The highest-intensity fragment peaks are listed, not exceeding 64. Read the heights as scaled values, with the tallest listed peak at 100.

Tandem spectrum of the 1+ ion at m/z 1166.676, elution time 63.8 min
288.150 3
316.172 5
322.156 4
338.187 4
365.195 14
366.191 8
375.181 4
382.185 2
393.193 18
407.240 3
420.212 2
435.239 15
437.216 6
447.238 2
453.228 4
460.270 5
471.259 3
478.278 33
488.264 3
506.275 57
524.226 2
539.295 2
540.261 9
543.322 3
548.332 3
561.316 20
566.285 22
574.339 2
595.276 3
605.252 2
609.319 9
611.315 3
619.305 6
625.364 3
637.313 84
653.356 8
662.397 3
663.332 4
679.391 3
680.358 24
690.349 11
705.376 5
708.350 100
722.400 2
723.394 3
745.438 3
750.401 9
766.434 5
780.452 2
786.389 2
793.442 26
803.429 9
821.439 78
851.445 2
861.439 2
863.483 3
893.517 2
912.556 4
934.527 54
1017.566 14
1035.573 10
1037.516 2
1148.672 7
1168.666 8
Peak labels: 393.193: b4; 506.275: b5 +L; 637.313: b6 +M; 708.350: b7 +A; 821.439: b8 +L; 934.527: b9 +L; 1035.573: b10 +T; 893.517: y8-H2O; 488.264: b5-H2O; 619.305: b6-H2O; 690.349: b7-H2O; 803.429: b8-H2O; 1017.566: b10-H2O; 365.195: a4; 478.278: a5; 609.319: a6; 680.358: a7; 793.442: a8; 1148.672: precursor-H2O; 316.172: LMA internal; 322.156: PSH internal; 338.187: SHL internal; 435.239: PSHL internal; 453.228: HLMA internal; 566.285: PSHLM internal
Match: APSHLMALLTL (very strong, 99%)
Share of listed intensity explained: 79%
Cleavages seen: 7 of 10
Organism: Homo sapiens
Residues whose order the peaks leave open: A1-H4

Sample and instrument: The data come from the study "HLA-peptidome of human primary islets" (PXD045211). The sample was obtained from Homo sapiens. Sample preparation did not include digestion with a protease. Mass spectrometer used: timsTOF SCP.